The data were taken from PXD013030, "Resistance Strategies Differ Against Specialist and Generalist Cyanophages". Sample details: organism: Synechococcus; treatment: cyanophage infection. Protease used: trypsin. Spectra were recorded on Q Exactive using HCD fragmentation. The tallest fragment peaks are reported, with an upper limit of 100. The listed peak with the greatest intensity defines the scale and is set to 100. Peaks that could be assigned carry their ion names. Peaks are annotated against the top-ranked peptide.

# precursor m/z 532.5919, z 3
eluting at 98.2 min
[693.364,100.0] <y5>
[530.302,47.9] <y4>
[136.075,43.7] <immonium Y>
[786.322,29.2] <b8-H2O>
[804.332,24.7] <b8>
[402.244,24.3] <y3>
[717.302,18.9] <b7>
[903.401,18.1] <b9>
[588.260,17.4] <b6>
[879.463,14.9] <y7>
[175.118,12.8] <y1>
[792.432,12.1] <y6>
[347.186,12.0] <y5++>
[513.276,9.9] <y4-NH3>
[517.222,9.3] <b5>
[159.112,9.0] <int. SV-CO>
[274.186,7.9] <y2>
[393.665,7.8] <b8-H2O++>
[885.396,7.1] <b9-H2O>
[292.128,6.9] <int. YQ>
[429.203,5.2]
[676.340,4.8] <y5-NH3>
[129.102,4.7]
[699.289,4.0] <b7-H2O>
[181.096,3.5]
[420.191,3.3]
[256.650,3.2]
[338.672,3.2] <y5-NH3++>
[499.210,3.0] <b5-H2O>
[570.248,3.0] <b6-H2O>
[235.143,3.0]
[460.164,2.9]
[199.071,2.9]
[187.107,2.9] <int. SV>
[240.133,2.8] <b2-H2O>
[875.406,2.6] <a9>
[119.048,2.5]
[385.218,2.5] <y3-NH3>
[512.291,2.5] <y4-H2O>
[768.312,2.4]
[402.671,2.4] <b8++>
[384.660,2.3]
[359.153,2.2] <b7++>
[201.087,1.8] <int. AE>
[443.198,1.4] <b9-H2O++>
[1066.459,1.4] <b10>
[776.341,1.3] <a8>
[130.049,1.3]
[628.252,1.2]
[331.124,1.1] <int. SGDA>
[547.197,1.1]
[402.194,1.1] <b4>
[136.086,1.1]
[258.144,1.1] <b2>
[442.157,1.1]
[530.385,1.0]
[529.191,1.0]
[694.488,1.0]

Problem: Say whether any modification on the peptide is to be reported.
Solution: Nope.

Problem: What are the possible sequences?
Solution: {"KESGDAESVYQQVR": "99%"}

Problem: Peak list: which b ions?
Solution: b2, b4, b5, b6, b7, b8, b9 and b10.

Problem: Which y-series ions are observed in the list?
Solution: y1, y2, y3, y4, y5, y6 and y7.

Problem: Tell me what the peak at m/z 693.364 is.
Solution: m/z 693.364 represents y5, namely the last 5 residues (YQQVR), charge 1+.

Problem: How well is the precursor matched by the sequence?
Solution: From the calculated m/z, 532.5935, an error of -3.0 ppm follows.